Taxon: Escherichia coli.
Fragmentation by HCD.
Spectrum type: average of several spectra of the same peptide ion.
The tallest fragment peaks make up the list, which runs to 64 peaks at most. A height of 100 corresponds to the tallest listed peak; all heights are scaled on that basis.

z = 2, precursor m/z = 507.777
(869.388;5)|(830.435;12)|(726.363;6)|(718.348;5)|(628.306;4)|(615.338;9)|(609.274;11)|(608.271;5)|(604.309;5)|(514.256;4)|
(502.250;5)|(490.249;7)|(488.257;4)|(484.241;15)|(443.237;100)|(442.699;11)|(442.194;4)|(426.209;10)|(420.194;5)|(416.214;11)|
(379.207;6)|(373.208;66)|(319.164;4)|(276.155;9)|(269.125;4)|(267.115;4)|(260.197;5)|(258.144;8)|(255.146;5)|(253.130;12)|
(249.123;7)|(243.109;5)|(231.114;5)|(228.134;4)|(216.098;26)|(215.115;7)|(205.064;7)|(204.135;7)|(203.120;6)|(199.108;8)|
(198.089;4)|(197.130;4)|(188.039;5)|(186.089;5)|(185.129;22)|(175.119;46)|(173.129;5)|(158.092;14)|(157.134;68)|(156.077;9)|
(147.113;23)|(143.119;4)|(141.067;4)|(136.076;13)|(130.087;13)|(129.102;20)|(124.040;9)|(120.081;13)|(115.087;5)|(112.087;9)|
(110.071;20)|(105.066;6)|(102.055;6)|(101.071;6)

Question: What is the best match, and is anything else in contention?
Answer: ALSQIEPEK
Estimated probability: 99%

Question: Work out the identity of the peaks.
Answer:
y1	147.113
y2	276.155
y3	373.208
y4	502.250
y5	615.338
b2	185.129
y1-H2O	129.102
y1-NH3	130.087
y2-H2O	258.144
y4-H2O	484.241
y6-NH3	726.363
a2	157.134
imm. Q	101.071
imm. E	102.055

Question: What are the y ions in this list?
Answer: y1, y2, y3, y4 and y5.